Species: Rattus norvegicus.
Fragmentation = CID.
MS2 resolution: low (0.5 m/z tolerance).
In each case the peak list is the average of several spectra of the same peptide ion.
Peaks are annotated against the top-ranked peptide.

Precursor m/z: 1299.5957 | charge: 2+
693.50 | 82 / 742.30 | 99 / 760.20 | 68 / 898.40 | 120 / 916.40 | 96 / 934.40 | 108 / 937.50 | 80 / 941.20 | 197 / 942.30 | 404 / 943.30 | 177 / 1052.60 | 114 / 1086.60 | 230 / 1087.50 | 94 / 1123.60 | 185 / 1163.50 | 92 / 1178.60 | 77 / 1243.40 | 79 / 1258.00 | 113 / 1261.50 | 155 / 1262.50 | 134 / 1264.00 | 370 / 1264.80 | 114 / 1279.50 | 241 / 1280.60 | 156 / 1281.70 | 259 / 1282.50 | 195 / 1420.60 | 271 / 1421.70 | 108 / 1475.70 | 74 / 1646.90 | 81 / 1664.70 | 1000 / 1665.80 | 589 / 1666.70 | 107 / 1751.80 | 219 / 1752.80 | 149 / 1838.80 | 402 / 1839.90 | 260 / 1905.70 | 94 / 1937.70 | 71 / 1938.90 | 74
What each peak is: 693.50 = y6, 937.50 = y8, 1052.60 = y9, 1123.60 = y10, 1420.60 = y13, 1664.70 = y15, 1751.80 = y16, 1838.80 = y17, 1937.70 = y18, 1163.50 = y22^2, 760.20 = b8, 934.40 = b10, 1178.60 = b12, 1279.50 = b13, 1475.70 = b15, 1905.70 = b19, 1646.90 = y15-H2O, 742.30 = b8-H2O, 916.40 = b10-H2O, 1261.50 = b13-H2O, 1280.60 = b13 M+1, 1421.70 = y13 M+1, 1665.80 = y15 M+1, 1752.80 = y16 M+1, 1839.90 = y17 M+1
Possible sequences:
1) SGQGDSEVSSPFTPVADEDSVVFNK (90%)
PTMs: none
Theoretical neutral mass: 2597.1769 Da